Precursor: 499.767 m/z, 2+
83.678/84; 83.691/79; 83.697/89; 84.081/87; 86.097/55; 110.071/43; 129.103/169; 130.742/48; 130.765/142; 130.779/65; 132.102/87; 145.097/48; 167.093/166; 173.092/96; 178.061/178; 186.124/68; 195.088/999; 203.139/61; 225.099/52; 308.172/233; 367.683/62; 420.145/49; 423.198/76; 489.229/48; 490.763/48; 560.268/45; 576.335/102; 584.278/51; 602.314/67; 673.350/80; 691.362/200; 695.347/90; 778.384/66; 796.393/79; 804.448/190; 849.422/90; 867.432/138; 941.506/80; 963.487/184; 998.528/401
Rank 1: GHIDSGKTAL
P(correct): 99%
Other possibilities: none close
PTMs: none
Formula: C42H71N13O15
Share of listed intensity explained: 72%
Cleavages seen: 7 of 9
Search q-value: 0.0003
Taxon: Homo sapiens
Residues the ladder does not order: S5-K7
Peak annotations: [(84.081, "imm K-NH3"), (86.097, "imm L/I"), (110.071, "imm H"), (132.102, "y1"), (145.097, "internal-TA-CO"), (167.093, "a2"), (173.092, "internal-TA"), (186.124, "internal-GK"), (195.088, "b2"), (203.139, "y2"), (308.172, "b3"), (423.198, "b4"), (490.763, "parent-H2O²⁺"), (576.335, "y6"), (673.350, "y7-H2O"), (691.362, "y7"), (695.347, "b7"), (778.384, "b8-H2O"), (796.393, "b8"), (804.448, "y8"), (849.422, "b9-H2O"), (867.432, "b9"), (941.506, "y9"), (998.528, "parent")]

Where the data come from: Species: Homo sapiens. The sample: material: lung tumor tissue; clinical group: non-small cell lung carcinoma; extract: MHC class I immunoprecipitation (W6/32), eluted peptides. The analysis was done without digesting the sample with a protease. Mass spectrometer: orbitrap.